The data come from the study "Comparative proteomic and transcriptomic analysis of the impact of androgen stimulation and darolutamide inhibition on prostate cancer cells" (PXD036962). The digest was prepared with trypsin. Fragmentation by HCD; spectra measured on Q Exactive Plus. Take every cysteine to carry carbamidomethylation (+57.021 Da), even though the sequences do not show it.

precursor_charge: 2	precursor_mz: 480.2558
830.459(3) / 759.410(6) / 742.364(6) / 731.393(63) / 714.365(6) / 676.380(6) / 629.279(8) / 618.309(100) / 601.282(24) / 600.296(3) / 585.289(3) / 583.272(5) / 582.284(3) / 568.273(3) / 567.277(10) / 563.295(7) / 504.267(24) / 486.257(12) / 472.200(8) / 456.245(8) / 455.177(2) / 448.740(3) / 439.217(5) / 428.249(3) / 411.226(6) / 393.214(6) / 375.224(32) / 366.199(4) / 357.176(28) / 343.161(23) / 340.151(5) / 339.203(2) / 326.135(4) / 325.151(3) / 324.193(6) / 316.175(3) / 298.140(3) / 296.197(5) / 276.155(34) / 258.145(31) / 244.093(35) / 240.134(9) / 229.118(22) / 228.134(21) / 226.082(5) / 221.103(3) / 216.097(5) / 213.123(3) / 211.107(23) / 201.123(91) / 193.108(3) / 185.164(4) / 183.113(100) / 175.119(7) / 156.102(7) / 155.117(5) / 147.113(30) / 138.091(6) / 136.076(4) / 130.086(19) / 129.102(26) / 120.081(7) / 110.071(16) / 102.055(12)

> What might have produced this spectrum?
EVINEVEK
Match probability: 99%
Other candidates: none found

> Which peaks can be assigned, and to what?
102.055 is a1 | 129.102 is y1-H2O | 130.086 is y1-NH3 | 147.113 is y1 | 201.123 is a2 | 211.107 is b2-H2O | 216.097 is internal NE-CO | 226.082 is internal NE-H2O | 228.134 is internal IN | 229.118 is b2 | 244.093 is internal NE | 258.145 is y2-H2O | 276.155 is y2 | 324.193 is b3-H2O | 325.151 is internal NEV-H2O | 343.161 is internal NEV | 357.176 is internal INE | 366.199 is y6²⁺ | 375.224 is y3 | 428.249 is a4 | 439.217 is b4-NH3 | 456.245 is b4 | 472.200 is internal NEVE | 486.257 is y4-H2O | 504.267 is y4 | 567.277 is b5-H2O | 585.289 is b5 | 600.296 is y5-H2O | 601.282 is y5-NH3 | 618.309 is y5 | 714.365 is y6-NH3 | 731.393 is y6 | 830.459 is y7

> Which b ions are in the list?
b2, b4 and b5.

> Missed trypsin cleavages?
Count: 0.